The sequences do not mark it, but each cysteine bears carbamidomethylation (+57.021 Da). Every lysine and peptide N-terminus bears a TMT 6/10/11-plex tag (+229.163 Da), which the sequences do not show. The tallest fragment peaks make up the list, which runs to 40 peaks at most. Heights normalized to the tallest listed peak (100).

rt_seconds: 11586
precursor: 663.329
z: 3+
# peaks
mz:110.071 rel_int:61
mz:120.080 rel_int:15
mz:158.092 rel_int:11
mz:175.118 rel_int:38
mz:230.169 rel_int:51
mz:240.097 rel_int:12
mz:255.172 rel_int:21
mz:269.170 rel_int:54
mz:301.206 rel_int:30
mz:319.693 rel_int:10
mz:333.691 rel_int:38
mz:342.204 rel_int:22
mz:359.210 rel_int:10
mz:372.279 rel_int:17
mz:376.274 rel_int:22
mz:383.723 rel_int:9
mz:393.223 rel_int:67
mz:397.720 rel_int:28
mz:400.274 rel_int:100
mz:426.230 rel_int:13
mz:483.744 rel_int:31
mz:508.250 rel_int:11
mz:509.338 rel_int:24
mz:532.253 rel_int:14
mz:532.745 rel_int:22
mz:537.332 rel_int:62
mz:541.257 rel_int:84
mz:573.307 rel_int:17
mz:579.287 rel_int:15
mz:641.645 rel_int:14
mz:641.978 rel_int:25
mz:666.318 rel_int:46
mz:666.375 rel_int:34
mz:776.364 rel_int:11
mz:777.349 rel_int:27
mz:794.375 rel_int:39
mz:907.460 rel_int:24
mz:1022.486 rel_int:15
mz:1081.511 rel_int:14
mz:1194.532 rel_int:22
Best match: AVHEQGDDIQSADFAR
Assignment confidence: 99%
Calculated mass: 1986.9598 Da
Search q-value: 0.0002
Protein's organism: Chlamydomonas reinhardtii
Fragment annotation: 110.071 = imm. H; 120.080 = imm. F; 158.092 = y(1)-NH3; 175.118 = y(1); 230.169 = whole tag; 269.170 = b(3)++; 301.206 = b(1); 333.691 = b(4)++; 372.279 = a(2); 393.223 = y(3); 397.720 = b(5)++; 400.274 = b(2); 426.230 = b(6)++; 483.744 = b(7)++; 508.250 = y(4); 509.338 = a(3); 532.253 = b(8)-H2O++; 532.745 = b(8)-NH3++; 537.332 = b(3); 541.257 = b(8)++; 579.287 = y(5); 666.318 = y(6); 666.375 = b(4); 776.364 = y(7)-H2O; 777.349 = y(7)-NH3; 794.375 = y(7); 907.460 = y(8); 1022.486 = y(9); 1081.511 = b(8); 1194.532 = y(11)

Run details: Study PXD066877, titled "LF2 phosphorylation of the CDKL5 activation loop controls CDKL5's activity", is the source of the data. Biological source: Chlamydomonas reinhardtii. Flagella proteins separated by SDS-PAGE, in-gel trypsin digestion, TMT 6-plex labelling, high-pH reversed-phase fractionation (8 fractions) or Fe-NTA phosphopeptide enrichment; nanoLC C18 on Q Exactive Plus or Orbitrap Fusion. Recorded for this sample: method: TMT 6-plex, Q Exactive Plus. Protease used: trypsin. Peptide fragmentation: HCD.